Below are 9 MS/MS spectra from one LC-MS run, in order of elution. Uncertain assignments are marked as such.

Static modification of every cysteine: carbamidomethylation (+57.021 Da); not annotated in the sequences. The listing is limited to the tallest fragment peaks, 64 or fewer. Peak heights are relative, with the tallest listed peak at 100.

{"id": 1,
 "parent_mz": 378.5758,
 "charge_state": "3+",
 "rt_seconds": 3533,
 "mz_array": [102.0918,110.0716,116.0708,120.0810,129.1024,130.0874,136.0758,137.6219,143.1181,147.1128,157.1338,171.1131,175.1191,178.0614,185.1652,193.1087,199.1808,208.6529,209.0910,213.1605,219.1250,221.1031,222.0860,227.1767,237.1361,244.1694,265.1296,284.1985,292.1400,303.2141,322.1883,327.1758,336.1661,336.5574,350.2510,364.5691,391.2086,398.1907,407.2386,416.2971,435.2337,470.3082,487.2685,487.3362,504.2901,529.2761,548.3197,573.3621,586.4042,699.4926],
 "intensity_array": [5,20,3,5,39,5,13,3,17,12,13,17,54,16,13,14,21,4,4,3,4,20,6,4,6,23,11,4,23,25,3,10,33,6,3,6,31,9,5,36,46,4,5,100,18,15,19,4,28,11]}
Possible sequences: {"(+26)-THAVLVALKR": "good, 90%"}
Cleavages seen: 8 of 9
Fragment assignments: 487.34: y4+ | 175.12: y1+ | 435.23: b4+ | 416.30: y3+ | 336.17: b3+ | 586.40: y5+ | 303.21: y2+ | 244.17: y4++ | 110.07: imm. H | 548.32: b5+ | 171.11: int AV | 143.12: int AV-CO | 185.17: int VL-CO | 699.49: y6+ | 265.13: b2+ | 237.14: a2+ | 407.24: a4+ | 470.31: y4-NH3+ | 208.65: y3++ | 284.20: int AVL | 350.25: y6++ | 213.16: int VL

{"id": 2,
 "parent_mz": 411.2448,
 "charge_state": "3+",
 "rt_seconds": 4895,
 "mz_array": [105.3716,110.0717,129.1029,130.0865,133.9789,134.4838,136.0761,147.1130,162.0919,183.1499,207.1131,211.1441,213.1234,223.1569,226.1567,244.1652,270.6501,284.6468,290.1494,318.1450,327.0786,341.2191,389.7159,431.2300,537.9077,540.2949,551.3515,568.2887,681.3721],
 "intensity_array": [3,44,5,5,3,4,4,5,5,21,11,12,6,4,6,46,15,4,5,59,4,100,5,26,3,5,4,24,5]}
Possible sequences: {"(+26)-YQIHIPLPPK": "good, 90%"}
Cleavages seen: 8 of 9
Fragment assignments: 341.22: y3+ | 318.15: b2+ | 244.17: y2+ | 110.07: imm. H | 431.23: b3+ | 568.29: b4+ | 183.15: int IP-CO | 211.14: int IP | 226.16: y2-H2O+ | 290.15: a2+ | 389.72: b6++ | 147.11: y1+ | 540.29: a4+ | 162.09: a1+ | 681.37: b5+ | 129.10: y1-H2O+ | 130.09: y1-NH3+ | 551.35: y5+ | 136.08: imm. Y | 284.65: b4++

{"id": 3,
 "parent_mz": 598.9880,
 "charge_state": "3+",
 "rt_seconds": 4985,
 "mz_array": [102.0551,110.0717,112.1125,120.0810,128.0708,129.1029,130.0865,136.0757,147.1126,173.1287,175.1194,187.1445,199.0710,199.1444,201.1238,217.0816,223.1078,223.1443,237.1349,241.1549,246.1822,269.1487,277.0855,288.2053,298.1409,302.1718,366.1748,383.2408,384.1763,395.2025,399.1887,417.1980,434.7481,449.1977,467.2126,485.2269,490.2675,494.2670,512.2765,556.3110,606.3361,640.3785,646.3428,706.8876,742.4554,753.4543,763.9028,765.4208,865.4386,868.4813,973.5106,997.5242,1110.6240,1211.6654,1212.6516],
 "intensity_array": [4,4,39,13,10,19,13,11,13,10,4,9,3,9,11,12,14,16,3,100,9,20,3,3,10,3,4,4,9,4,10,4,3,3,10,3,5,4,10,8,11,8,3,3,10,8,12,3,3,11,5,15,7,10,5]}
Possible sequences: {"(+26)-ELDTVTLEDIKEHVK": "good, 85%"}
Cleavages seen: 13 of 14
Fragment assignments: 241.15: a2+ | 269.15: b2+ | 129.10: y1-H2O+ | 997.52: y8+ | 147.11: y1+ | 130.09: y1-NH3+ | 217.08: int DT | 763.90: y13++ | 606.34: y10++ | 868.48: y7+ | 201.12: int TV | 173.13: int TV-CO | 512.28: y4+ | 467.21: b4-H2O+ | 1211.67: y10+ | 128.07: a1+ | 384.18: b3+ | 246.18: y2+ | 640.38: y5+ | 753.45: y6+ | 1110.62: y9+ | 490.27: y8-H2O++ | 417.20: int DTVT | 102.06: imm. E | 383.24: y3+ | 110.07: imm. H | 395.20: int KEH | 494.27: y4-H2O+ | 366.17: int EHV | 237.13: int HV | 485.23: b4+ | 434.75: y7++ | 302.17: int TVT | 199.07: int DT-H2O

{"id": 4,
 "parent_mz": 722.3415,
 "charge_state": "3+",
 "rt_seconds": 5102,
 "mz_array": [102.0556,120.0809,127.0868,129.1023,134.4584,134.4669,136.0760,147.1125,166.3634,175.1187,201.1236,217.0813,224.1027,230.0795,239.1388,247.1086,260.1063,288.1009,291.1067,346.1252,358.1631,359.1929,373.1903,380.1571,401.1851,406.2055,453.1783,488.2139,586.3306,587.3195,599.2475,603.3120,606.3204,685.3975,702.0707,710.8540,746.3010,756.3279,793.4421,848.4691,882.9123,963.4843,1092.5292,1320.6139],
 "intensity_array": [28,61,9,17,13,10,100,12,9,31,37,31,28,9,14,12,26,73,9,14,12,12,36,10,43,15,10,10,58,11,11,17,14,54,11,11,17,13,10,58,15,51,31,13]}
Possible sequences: {"(ac)-MNLSEEVDLEDYVARPDK": "good, 90%"}
Cleavages seen: 12 of 17
Fragment assignments: 136.08: imm. Y | 288.10: b2+ | 586.33: y5+ | 848.47: y7+ | 685.40: y6+ | 963.48: y8+ | 401.19: b3+ | 201.12: int LS | 373.19: a3+ | 1092.53: y9+ | 217.08: int SE | 102.06: imm. E | 260.11: a2+ | 129.10: y1-H2O+ | 746.30: b6+ | 603.31: y10++ | 882.91: y15++ | 346.13: int SEE | 358.16: int EEV | 147.11: y1+ | 359.19: y3+ | 599.25: b5-H2O+ | 488.21: b4+

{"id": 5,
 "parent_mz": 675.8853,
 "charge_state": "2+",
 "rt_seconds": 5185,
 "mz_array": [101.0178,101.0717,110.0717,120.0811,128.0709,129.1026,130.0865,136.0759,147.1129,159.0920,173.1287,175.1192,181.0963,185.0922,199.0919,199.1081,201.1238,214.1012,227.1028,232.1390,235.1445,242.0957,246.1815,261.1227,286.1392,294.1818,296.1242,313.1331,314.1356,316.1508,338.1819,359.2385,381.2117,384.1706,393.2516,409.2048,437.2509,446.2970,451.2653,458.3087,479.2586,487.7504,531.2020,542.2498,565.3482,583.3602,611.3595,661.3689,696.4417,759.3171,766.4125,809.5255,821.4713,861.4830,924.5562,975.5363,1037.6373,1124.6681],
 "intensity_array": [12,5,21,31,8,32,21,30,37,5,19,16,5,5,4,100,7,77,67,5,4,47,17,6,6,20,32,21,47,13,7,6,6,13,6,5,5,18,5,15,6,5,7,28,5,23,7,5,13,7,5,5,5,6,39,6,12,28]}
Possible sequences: {"(+26)-EASIDILHSIVK": "good, 85%"}
Cleavages seen: 9 of 11
Fragment assignments: 199.11: a2+ | 227.10: b2+ | 314.14: b3+ | 924.56: y8+ | 147.11: y1+ | 296.12: b3-H2O+ | 129.10: y1-H2O+ | 542.25: b5+ | 1124.67: y10+ | 583.36: y5+ | 110.07: imm. H | 130.09: y1-NH3+ | 173.13: int SI-CO | 446.30: y4+ | 246.18: y2+ | 316.15: int SID | 696.44: y6+ | 1037.64: y9+ | 128.07: a1+ | 338.18: int LHS | 201.12: int SI | 286.14: a3+ | 479.26: int DILH | 451.27: int ILHS | 437.25: int HSIV | 565.35: y5-H2O+ | 809.53: y7+ | 487.75: b9-H2O++ | 409.20: b4-H2O+

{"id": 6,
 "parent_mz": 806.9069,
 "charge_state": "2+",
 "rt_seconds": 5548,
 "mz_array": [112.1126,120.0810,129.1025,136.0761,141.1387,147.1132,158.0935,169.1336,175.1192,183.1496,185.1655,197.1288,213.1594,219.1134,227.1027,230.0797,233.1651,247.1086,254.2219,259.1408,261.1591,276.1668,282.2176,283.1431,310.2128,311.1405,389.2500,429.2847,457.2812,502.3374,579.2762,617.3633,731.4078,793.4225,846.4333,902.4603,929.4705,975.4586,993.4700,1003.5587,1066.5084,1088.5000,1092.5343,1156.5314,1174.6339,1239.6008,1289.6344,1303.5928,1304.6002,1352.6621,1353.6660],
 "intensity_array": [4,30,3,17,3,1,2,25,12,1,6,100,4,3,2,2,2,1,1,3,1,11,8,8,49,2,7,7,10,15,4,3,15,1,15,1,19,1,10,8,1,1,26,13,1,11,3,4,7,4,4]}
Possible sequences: {"(+26)-IGLFYM(ox)DNDLITR": "good, 90%"}
Cleavages seen: 11 of 12
Fragment assignments: 197.13: b2+ | 310.21: b3+ | 120.08: imm. F | 1092.53: y9-CH4SO+ | 169.13: a2+ | 929.47: y8-CH4SO+ | 136.08: imm. Y | 731.41: y6+ | 846.43: y7+ | 502.34: y4+ | 1156.53: y9+ | 175.12: y1+ | 1239.60: y10-CH4SO+ | 276.17: y2+ | 993.47: y8+ | 457.28: b4+ | 282.22: a3+ | 283.14: int FY-CO | 429.28: a4+ | 389.25: y3+ | 1303.59: y10+ | 112.11: a1+ | 259.14: y2-NH3+ | 617.36: y5+ | 230.08: int DN | 158.09: y1-NH3+ | 311.14: int FY | 233.17: int LF-CO | 975.46: y8-H2O+ | 261.16: int LF

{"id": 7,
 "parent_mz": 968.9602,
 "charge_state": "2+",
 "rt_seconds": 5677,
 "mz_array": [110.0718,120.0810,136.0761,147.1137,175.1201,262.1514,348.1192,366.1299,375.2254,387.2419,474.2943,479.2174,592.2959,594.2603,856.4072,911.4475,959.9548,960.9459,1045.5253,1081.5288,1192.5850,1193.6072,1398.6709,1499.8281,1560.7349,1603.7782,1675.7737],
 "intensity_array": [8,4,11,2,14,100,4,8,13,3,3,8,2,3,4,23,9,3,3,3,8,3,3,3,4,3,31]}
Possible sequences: {"DSYLILETLPTEYDSR, carrying a sodium ion in place of a proton (+21.982 Da) at an undetermined site": "good, 90%"}
Fragment assignments: 262.15: y2+ | 1675.77: b14+ | 911.45: y15++ | 175.12: y1+ | 136.08: imm. Y | 959.95: precursor-H2O++ | 366.13: b3+ | 479.22: b4+ | 348.12: b3-H2O+ | 1560.73: b13+ | 856.41: b7+ | 1081.53: y9+ | 592.30: b5+

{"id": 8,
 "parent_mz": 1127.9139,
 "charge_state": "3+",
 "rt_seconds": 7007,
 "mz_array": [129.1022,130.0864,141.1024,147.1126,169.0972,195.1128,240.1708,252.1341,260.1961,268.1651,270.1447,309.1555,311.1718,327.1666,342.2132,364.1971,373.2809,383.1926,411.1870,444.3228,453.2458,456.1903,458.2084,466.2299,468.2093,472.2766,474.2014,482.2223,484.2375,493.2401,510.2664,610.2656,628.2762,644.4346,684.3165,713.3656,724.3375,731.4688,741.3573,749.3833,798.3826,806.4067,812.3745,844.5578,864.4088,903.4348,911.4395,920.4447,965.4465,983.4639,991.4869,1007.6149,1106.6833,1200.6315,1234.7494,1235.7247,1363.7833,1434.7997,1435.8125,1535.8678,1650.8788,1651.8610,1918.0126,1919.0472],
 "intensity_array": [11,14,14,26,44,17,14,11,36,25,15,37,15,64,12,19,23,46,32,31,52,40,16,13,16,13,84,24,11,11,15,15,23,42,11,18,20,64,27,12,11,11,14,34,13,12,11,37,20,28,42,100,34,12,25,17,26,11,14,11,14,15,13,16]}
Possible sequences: {"(ac)-LGGGM(ox)PGLGQGPPTDAPAVDTAEQVYISSLALLK": "fair, 80%", "(ac)-LGGGMP(ox)GLGQGPPTDAPAVDTAEQVYISSLALLK": "speculative, 5%"}
Fragment assignments (top candidate): 1007.61: y9+ | 474.20: b5+ | 731.47: y7+ | 327.17: b4+ | 453.25: int PGLGQ | 383.19: int PAVD | 169.10: int AP | 644.43: y6+ | 456.19: b5-H2O+ | 309.16: b4-H2O+ | 260.20: y2+ | 1106.68: y10+ | 844.56: y8+ | 411.19: int PPTD | 444.32: y4+ | 983.46: b11+ | 741.36: b8+ | 1363.78: y12+ | 147.11: y1+ | 1234.75: y11+ | 268.17: int PGL | 482.22: int PPTDA | 373.28: y3+ | 628.28: b7+ | 965.45: b11-H2O+ | 713.37: a8+ | 195.11: b2-H2O+ | 270.14: b3+ | 610.27: b7-H2O+ | 510.27: int PGLGQG | 141.10: int AP-CO | 130.09: y1-NH3+ | 252.13: b3-H2O+ | 1535.87: y14+ | 129.10: y1-H2O+ | 484.24: int PAVDT | 798.38: b9+

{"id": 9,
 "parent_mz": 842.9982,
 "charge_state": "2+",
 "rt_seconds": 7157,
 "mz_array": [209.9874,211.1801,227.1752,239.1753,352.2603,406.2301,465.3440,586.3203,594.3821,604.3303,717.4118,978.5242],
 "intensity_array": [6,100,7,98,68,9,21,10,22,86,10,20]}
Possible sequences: {"(+26)-LVLLELNFLPTTGTK": "good, 90%"}
Cleavages seen: 8 of 14
Fragment assignments: 211.18: a2+ | 239.18: b2+ | 604.33: y6+ | 352.26: b3+ | 594.38: b5+ | 465.34: b4+ | 978.52: y9+ | 586.32: y6-H2O+ | 717.41: y7+ | 406.23: y4+ | 227.18: int LL

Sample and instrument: Organism: Homo sapiens. The sample: strain: HCT116; material: cells; genotype: PSMD6-EGFP-3xFLAG knock-in (homozygous); treatment: formaldehyde cross-linking 0.2%; extract: anti-FLAG pull-down, FLAG peptide elution. Proteins were subjected to digestion with trypsin. Instrument used: Q Exactive. Fragmentation used: HCD.